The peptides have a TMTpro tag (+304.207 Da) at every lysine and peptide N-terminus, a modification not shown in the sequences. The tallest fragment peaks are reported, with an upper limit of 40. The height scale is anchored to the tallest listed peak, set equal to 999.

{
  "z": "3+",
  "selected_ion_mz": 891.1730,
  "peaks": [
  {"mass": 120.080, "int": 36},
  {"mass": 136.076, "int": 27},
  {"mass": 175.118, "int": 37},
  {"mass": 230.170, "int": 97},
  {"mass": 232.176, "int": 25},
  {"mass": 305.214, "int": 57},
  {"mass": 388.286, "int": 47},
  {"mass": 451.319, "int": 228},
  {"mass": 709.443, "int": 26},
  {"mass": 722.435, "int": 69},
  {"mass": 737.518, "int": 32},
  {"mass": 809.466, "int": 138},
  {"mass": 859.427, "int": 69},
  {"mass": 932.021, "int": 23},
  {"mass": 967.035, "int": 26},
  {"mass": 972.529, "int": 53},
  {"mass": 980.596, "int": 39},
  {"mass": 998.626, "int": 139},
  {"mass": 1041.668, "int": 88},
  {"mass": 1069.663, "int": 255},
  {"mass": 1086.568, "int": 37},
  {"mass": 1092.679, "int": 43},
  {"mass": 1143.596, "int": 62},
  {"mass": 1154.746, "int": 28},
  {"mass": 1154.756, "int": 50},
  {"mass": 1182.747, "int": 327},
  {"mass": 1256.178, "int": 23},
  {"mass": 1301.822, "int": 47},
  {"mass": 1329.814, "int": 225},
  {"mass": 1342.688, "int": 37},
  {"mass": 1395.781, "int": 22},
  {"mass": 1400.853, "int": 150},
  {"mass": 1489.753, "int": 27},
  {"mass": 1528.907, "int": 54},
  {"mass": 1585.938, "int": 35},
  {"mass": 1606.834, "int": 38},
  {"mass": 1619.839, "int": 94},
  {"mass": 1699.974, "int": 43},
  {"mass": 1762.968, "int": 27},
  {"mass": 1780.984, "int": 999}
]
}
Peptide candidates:
* KFNALFAQGNYSEAAK (99%)
PTMs: only the fixed ones; Elemental formula: C104[13C]21H194N24[15N]6O33; Monoisotopic mass: 2670.4951 Da; Precursor error: +0.8 ppm; Cleavages seen: 12 of 15; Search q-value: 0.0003; Precursor neutral mass: 2670.497 Da; Residues the ladder does not order: F2-N3, E13-A15
Fragment matches: 451.319 y1 | 722.435 y4 | 809.466 y5 | 972.529 y6 | 1086.568 y7 | 1143.596 y8 | 1342.688 y10 | 1489.753 y11 | 737.518 b1 | 998.626 b3 | 1069.663 b4 | 1182.747 b5 | 1329.814 b6 | 1400.853 b7 | 1528.907 b8 | 1585.938 b9 | 1699.974 b10 | 932.021 b11²⁺ | 1041.668 a4 | 1154.756 a5 | 1301.822 a6 | 120.080 immonium F | 136.076 immonium Y | 305.214 whole tag

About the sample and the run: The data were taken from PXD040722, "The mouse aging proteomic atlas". Material from Mus musculus was analysed. Sample details: strain: C57BL/6J; genotype: wild type; mixed in run: ages 6, 15, 24 and 30 months. Protein cleavage by trypsin. The mass spectrometer was Orbitrap Fusion Lumos.